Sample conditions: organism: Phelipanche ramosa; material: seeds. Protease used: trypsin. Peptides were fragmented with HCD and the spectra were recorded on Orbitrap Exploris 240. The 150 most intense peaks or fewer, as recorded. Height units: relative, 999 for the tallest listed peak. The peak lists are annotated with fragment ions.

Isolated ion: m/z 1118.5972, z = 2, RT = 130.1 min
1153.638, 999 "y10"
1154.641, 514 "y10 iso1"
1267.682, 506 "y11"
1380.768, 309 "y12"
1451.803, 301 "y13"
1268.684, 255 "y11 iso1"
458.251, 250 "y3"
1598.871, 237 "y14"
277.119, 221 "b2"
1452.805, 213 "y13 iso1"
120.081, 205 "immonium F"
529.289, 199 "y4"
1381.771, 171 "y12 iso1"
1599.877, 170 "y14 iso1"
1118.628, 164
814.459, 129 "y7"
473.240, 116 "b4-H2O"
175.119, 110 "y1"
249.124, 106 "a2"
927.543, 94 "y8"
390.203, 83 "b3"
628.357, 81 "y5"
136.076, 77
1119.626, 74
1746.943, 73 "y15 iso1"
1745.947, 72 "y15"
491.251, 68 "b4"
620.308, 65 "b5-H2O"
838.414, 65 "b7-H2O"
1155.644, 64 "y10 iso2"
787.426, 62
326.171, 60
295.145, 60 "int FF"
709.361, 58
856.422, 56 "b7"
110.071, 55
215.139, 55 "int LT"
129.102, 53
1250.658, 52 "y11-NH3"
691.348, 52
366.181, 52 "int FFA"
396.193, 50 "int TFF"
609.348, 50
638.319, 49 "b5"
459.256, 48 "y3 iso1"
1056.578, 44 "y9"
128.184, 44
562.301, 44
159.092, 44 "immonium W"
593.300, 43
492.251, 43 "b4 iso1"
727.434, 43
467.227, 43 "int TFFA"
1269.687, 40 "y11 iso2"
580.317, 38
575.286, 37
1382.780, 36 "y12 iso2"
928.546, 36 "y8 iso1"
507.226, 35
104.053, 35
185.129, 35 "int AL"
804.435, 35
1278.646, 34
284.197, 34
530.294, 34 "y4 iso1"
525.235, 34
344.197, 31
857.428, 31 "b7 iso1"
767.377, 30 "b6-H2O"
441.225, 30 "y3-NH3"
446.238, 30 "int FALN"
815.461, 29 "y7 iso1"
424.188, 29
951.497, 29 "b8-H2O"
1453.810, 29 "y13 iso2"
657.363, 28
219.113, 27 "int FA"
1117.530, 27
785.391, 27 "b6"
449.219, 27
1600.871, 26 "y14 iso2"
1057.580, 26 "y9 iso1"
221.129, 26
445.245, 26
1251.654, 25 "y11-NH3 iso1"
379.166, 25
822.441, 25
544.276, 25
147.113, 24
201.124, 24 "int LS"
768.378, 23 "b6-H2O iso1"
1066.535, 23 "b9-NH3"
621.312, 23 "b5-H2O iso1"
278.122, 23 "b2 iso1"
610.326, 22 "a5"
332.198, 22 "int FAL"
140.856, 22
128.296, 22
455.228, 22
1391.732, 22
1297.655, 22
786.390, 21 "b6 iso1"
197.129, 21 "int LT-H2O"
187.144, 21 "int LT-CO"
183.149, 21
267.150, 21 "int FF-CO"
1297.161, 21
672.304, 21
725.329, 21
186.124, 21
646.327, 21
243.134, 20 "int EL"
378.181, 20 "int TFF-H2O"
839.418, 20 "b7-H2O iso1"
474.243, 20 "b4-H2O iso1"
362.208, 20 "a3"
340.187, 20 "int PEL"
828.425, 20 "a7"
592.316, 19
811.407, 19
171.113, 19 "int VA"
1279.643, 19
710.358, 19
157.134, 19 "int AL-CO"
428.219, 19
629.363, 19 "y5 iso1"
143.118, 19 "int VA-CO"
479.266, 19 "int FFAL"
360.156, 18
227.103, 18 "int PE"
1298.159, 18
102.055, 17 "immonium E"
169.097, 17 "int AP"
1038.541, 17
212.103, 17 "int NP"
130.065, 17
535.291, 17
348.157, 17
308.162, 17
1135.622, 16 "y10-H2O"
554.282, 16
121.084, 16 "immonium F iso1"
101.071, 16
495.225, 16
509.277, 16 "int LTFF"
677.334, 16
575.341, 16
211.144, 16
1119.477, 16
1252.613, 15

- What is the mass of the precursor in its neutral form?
  Multiplying (m/z − 1.00728) by 2 gives a neutral mass of 2235.180 Da.

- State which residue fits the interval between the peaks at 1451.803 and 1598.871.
  Between the peaks lies a gap of 147.068, matching phenylalanine (F), for which the residue mass is 147.068.

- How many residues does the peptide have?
  It contains 19 residues.

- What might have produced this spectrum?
  FELTFFALNPELSVVAPWR
Assignment confidence: 99%
Next best: none close